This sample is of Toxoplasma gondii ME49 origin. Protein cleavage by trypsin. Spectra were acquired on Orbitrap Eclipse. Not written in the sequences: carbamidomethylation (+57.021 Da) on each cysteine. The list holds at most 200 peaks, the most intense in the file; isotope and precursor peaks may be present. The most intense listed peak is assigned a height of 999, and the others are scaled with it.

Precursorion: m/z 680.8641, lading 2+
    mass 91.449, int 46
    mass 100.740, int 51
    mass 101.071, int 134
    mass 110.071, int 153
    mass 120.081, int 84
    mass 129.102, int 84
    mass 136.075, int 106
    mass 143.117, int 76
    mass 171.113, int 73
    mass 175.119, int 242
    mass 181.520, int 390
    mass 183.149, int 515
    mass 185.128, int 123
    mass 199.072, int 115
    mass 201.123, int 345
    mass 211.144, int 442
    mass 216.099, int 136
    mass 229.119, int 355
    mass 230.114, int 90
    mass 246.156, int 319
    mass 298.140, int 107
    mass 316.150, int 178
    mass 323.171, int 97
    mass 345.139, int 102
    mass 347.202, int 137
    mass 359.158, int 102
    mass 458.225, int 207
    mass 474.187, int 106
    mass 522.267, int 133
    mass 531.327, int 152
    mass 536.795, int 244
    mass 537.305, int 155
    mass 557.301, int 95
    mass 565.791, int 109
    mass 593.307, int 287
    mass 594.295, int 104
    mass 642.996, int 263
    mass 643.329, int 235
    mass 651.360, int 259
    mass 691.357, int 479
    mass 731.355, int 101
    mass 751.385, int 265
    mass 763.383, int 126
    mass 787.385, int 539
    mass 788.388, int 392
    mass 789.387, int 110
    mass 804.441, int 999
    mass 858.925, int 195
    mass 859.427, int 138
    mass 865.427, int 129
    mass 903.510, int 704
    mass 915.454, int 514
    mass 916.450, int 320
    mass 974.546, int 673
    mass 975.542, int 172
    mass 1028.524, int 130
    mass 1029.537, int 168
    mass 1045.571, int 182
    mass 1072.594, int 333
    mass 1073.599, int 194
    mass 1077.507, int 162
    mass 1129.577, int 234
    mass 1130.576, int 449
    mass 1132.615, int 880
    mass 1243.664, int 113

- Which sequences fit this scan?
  {"VESAAVLCALATR": "confident"}

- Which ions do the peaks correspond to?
  m/z 804.441: y7
m/z 1132.615: y11
m/z 903.510: y8
m/z 974.546: y9
m/z 691.357: y6
m/z 229.119: b2
m/z 201.123: a2
m/z 175.119: y1
m/z 458.225: b5
m/z 316.150: b3
m/z 975.542: y9 isotope
m/z 531.327: y5
m/z 347.202: y3
m/z 185.128: internal AL
m/z 298.140: b3-H2O
m/z 359.158: internal ESAA
m/z 230.114: internal SAA
m/z 143.117: internal AV-CO
m/z 171.113: internal AV

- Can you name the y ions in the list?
  y1, y3, y5, y6, y7, y8, y9 and y11.

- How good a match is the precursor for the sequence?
  The theoretical m/z is 680.8663, which gives an error of -3.2 ppm.

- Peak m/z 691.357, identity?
  At m/z 691.357 the ion is y6, which denotes the last 6 residues (CALATR), charge 1+.

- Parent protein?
  Uncharacterized protein (TGME49_286230, S8GGR3), residues 1992 to 2004.